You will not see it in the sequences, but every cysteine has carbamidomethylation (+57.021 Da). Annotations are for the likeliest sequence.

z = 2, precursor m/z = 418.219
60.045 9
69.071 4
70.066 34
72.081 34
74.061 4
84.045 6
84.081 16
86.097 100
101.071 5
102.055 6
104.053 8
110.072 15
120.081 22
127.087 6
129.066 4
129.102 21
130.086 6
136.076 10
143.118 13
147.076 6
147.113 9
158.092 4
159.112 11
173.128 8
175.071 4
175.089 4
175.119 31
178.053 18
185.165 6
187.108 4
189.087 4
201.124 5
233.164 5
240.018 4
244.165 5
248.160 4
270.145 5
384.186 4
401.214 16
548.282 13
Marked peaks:
mz,ion
175.119,y1 +R
401.214,y3 +PE
548.282,y4 +F
175.071,b2 +SS
158.092,y1-NH3
384.186,y3-NH3
270.145,b3-H2O
60.045,a1
147.076,a2
173.128,int(SI-CO)
201.124,int(SI)
70.066,imm. P
84.045,imm. E-H2O
86.097,imm. L/I
102.055,imm. E
120.081,imm. F
Suggested sequence: SSIFPER
Reliability: 95%
PTMs: none
Explained intensity: 56%
Observed mass: 834.423 Da
Cleavage: one end was not made by the enzyme
Order not fixed by the main ion series: P5-E6

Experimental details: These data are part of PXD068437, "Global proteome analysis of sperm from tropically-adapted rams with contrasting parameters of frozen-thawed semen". Sampled organism(s): Ovis aries. Label-free shotgun proteomics of sperm from tropically adapted hair rams classified as high or low semen freezability based on the loss of post-thaw motility. Each ram contributed two pooled sperm samples, from odd- and even-numbered collection days, each run in technical duplicate. The aim was to find proteins linked to sperm cryotolerance. Experimental condition: strain: hair sheep. Digestion was done with trypsin. Instrument of acquisition: Q Exactive Plus.